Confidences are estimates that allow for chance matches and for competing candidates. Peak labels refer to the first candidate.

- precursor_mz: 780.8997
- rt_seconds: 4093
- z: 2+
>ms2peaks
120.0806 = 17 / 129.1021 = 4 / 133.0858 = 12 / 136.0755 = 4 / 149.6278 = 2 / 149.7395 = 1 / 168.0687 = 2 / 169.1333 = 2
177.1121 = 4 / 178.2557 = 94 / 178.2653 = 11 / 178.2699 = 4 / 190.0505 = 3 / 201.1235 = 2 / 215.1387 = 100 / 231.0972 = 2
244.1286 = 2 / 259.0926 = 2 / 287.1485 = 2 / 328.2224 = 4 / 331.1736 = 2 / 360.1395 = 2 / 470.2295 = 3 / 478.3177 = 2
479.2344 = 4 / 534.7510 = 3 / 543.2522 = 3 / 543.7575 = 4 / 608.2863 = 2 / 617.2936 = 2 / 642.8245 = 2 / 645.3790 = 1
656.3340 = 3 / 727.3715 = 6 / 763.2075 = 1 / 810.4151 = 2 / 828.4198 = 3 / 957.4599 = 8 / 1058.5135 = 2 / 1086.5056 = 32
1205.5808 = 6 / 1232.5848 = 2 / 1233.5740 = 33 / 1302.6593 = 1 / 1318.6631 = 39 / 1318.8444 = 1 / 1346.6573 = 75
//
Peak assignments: y2 215.1387; y3 328.2224; b5 543.2522; b6 656.3340; b7 727.3715; b8 828.4198; b9 957.4599; b9 2+ 479.2344; b10 1086.5056; b10 2+ 543.7575; b11 1233.5740; b11 2+ 617.2936; b12 1346.6573; b8-H2O 810.4151; b9-H2O 2+ 470.2295; b10-H2O 2+ 534.7510; b11-H2O 2+ 608.2863; a10 1058.5135; a11 1205.5808; a12 1318.6631; TE internal 231.0972; EE internal 259.0926; TEE internal 360.1395; F immonium 120.0806
Best hit: GERAELATEEFLPV
P(correct): 0.99
Chemical formula: C69H109N17O24
Monoisotopic mass: 1559.7831 Da
Precursor error: +1.1 ppm
Matched intensity: 69%
Cleavages seen: 8 of 13
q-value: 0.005
Protein: 26S proteasome non-ATPase regulatory subunit 2 (PSMD2, Q13200)
Species: Homo sapiens
Neutral mass: 1559.785 Da

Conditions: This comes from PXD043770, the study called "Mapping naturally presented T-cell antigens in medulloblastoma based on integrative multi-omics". Species sampled: Homo sapiens. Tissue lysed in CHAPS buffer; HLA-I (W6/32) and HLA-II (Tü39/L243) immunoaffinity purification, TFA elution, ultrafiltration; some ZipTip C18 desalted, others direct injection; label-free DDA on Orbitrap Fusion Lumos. Protease digestion: not performed. Spectra from Orbitrap Fusion Lumos, fragmentation method HCD.